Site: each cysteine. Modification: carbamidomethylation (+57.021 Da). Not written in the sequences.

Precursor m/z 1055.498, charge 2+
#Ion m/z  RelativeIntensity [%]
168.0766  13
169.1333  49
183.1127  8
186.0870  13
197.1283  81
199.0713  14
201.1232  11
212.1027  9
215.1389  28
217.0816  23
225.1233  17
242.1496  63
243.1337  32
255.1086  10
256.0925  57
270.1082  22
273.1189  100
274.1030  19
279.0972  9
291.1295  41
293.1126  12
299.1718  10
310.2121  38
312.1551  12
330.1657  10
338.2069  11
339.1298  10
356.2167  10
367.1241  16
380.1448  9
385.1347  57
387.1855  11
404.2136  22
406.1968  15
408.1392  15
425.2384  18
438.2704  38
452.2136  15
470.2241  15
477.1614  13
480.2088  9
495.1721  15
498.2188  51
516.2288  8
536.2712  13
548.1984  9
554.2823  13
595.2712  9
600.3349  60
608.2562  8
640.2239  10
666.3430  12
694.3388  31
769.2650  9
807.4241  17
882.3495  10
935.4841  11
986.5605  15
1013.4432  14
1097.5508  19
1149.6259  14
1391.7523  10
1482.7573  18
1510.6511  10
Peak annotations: 291.1295 y3, 404.2136 y4, 600.3349 y6, 1097.5508 y11, 243.1337 b2, 356.2167 b3, 1013.4432 b8, 1510.6511 b13, 273.1189 y3-H2O, 274.1030 y3-NH3, 387.1855 y4-NH3, 225.1233 b2-H2O, 338.2069 b3-H2O, 425.2384 b4-H2O, 554.2823 b5-H2O, 215.1389 a2, 270.1082 internal-PGD, 299.1718 internal-IQG, 310.2121 internal-LPV, 312.1551 internal-LSE-H2O, 330.1657 internal-LSE, 380.1448 internal-SEY, 385.1347 internal-PGDD, 408.1392 internal-EYD, 438.2704 internal-PVIQ, 495.1721 internal-SEYD, 498.2188 internal-PGDDL, 595.2712 internal-PGDDLP
Top hit: ELLSEYDYPGDDLPVIQGS
P(correct): 0.90
PTMs: none; Molecular formula: C94H140N20O35; Explained intensity: 52%; Bond coverage: 6 of 18; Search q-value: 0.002; Protein: Elongation factor Tu (tuf, B6ENS0); Residues: 156-174; Taxon: Aliivibrio salmonicida; Residues the ladder does not order: E1-L2, S4-Y8, P9-L13, P14-V15, Q17-S19

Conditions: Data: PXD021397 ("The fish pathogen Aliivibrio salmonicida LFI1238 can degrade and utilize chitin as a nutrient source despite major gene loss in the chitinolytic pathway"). Taxonomy: Aliivibrio salmonicida LFI1238. Peptides were generated by digestion with trypsin. For these measurements the instrument was Q Exactive and fragmentation was done by HCD.